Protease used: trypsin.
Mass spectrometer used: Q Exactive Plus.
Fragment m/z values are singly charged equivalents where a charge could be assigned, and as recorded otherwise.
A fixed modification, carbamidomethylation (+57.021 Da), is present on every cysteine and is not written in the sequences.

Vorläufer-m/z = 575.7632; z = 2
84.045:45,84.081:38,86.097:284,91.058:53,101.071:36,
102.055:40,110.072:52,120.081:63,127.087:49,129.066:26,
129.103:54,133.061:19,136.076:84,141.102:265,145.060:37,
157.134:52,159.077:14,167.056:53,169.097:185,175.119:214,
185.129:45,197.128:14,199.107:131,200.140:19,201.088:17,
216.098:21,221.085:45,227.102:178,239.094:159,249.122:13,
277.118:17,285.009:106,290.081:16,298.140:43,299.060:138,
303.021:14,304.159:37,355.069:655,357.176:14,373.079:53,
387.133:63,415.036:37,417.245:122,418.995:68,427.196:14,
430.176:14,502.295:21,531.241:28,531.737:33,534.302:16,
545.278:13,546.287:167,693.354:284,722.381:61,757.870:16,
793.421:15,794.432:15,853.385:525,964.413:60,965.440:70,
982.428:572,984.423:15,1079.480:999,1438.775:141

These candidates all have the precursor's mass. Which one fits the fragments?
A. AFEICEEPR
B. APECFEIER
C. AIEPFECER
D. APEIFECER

APECFEIER, labeled B.

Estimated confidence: 0.99
Ions assigned: 1079.480 y8; 982.428 y7; 853.385 y6; 693.354 y5; 86.097 immonium L/I; 141.102 a2; 175.119 y1; 169.097 b2; 227.102 PE internal; 546.287 y4; 199.107 PE-CO internal; 417.245 y3; 120.081 immonium F; 387.133 PEC internal; 964.413 y7-H2O; 84.045 immonium E-H2O; 298.140 b3; 102.055 immonium E; 304.159 y2; 531.241 y8-H2O++; 277.118 FE internal; 290.081 EC internal; 427.196 y6++; 249.122 FE-CO internal